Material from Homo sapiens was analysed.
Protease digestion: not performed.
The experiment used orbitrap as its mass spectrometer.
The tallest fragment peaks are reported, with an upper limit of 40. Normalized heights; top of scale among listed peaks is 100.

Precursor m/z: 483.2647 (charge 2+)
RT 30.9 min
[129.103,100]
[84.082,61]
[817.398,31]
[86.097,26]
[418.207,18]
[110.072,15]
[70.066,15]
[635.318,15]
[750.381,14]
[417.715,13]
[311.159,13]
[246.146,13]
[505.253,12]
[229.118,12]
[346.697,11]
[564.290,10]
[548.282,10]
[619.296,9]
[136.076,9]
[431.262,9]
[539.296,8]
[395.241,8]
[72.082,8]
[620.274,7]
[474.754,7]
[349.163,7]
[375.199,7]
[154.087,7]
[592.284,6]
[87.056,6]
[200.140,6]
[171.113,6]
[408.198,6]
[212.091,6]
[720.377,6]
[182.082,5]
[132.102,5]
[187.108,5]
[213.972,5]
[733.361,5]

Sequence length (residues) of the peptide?
Number of residues: 9.

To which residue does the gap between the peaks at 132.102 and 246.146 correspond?
Peak-to-peak difference 114.044; matches asparagine (N), residue mass 114.043.

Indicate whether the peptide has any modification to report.
No, none to report.

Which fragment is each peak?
{"y1 +L": 132.10, "y2 +N": 246.15, "y5 +HGV": 539.30, "b5": 564.29, "b6^2+ +G": 311.16, "b7 +V": 720.38, "b8^2+ +N": 417.72, "y2-NH3": 229.12, "y7-NH3": 733.36, "b8-NH3": 817.40, "prec-NH3^2+": 474.75, "internal PNH": 349.16, "internal NHGV": 408.20, "internal PNHGV": 505.25, "internal PNHGVN": 619.30, "immonium P": 70.07, "immonium V": 72.08, "immonium K-NH3": 84.08, "immonium L/I": 86.10, "immonium N": 87.06, "immonium H": 110.07}

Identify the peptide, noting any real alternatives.
#1 KSPNHGVNL: almost certain, 99%

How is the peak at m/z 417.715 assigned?
The ion b8^2+ accounts for m/z 417.715: the first 8 residues (KSPNHGVN), charge 2+.

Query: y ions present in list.
y1, y2 and y5.